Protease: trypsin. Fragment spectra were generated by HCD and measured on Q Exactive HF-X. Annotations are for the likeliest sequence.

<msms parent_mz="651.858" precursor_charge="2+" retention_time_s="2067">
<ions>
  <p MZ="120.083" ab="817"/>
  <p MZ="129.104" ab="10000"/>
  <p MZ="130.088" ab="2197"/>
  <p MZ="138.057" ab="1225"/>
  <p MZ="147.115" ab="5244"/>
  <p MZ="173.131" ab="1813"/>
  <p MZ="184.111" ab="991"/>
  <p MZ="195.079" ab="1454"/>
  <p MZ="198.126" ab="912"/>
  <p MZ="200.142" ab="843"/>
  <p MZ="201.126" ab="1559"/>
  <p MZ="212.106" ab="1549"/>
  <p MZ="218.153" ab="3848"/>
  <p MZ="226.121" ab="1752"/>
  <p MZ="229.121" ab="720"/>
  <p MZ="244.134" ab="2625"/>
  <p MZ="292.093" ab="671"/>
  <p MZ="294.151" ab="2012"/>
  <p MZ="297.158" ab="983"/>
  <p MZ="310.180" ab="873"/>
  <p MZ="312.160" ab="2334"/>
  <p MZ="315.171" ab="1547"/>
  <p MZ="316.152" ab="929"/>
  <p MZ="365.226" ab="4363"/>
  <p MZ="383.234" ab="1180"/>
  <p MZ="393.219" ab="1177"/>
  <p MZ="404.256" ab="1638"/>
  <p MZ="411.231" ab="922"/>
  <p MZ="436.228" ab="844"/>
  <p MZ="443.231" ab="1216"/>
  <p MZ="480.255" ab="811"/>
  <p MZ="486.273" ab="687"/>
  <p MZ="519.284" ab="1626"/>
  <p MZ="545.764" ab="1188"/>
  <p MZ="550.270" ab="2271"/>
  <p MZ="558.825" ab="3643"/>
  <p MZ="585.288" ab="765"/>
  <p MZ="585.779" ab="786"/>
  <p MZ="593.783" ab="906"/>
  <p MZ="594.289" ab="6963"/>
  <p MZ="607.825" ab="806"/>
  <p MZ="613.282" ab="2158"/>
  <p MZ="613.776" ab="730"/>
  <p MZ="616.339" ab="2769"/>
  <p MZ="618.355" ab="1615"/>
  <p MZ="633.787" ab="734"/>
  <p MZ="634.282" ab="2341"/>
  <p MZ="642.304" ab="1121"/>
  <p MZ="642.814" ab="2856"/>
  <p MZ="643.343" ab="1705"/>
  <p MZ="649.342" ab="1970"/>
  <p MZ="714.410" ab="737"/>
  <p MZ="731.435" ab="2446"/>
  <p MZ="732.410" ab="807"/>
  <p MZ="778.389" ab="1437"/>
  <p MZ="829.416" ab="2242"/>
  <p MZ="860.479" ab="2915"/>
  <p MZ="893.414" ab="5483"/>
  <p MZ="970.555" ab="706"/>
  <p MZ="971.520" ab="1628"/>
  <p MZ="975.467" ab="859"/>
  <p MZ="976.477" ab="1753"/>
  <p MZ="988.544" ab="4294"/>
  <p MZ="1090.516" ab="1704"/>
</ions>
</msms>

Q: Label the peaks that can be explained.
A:
129.10 → y1-18
147.12 → y1
988.54 → y9
218.15 → y2
558.83 → y10^2+
860.48 → y8
616.34 → y11^2+
731.44 → y7
130.09 → y1-17
643.34 → precursor-17^2+
404.26 → y4
971.52 → y9-17
519.28 → y5
618.36 → y6
201.13 → y2-17
315.17 → b3
443.23 → b4
297.16 → b3-18
200.14 → y2-18
607.83 → y11-17^2+
714.41 → y7-17

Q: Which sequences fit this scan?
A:
* AN(deam)KQELVDSVAK, 99%

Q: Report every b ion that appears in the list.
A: b3 and b4.

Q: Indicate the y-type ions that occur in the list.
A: y1, y2, y4, y5, y6, y7, y8, y9, y10 and y11.

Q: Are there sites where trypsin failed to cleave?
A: The count is 1, after K3.